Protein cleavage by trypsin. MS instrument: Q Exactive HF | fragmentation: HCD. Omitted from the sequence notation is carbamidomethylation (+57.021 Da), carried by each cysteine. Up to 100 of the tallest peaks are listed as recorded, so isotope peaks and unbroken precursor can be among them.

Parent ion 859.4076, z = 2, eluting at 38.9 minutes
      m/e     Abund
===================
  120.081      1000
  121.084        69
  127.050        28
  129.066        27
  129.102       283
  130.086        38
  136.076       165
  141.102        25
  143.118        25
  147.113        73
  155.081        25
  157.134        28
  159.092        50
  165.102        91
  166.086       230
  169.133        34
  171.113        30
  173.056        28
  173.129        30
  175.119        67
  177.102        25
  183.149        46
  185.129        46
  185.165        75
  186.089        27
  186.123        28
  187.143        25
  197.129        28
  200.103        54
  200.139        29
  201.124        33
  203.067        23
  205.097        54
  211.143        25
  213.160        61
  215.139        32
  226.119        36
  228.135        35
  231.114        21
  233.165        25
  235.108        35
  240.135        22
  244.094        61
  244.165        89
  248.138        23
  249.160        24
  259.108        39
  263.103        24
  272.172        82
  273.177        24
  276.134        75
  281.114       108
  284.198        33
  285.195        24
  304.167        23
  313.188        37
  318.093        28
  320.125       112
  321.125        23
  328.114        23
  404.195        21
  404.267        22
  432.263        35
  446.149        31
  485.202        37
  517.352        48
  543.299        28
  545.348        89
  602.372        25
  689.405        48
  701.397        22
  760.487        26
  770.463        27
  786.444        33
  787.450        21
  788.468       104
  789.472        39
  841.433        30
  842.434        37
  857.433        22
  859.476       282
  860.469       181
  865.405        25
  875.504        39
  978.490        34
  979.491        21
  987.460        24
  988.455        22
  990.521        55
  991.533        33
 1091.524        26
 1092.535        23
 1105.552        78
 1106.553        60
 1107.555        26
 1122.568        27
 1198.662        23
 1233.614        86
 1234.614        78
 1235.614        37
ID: KVGFIGSVSDDQFGDF
Conf.: 0.99
Next best: none
Modifications: none
Molecular formula: C78H112N18O26
Monoisotopic mass: 1716.7995 Da
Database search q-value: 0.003
Order taken from the database: K1-G3, F13-G14
Peak assignments: imm(F) = 120.081; y1 = 166.086; y3-H2O = 320.125; y2 = 281.114; b8 = 788.468; b5 = 545.348; b12 = 1233.614; b12 isotope = 1234.614; b11 = 1105.552; int. QF = 276.134; imm(F) isotope = 121.084; int. DQ = 244.094; b11 isotope = 1106.553; b10 = 990.521; int. GF = 205.097; b7 = 689.405; a5 = 517.352; b9 = 875.504; b8 isotope = 789.472; b12 2nd isotope = 1235.614; y4 = 485.202; b4 = 432.263; b10 isotope = 991.533; int. IG = 171.113; int. SDD = 318.093; int. GD = 173.056; b8-H2O = 770.463; b11 2nd isotope = 1107.555; b6 = 602.372; int. GF-CO = 177.102; b2-NH3 = 211.143; int. IG-CO = 143.118; y2-H2O = 263.103; b3 = 285.195; int. QF-CO = 248.138; int. SD = 203.067; y3-H2O isotope = 321.125; int. VGF = 304.167; a4 = 404.267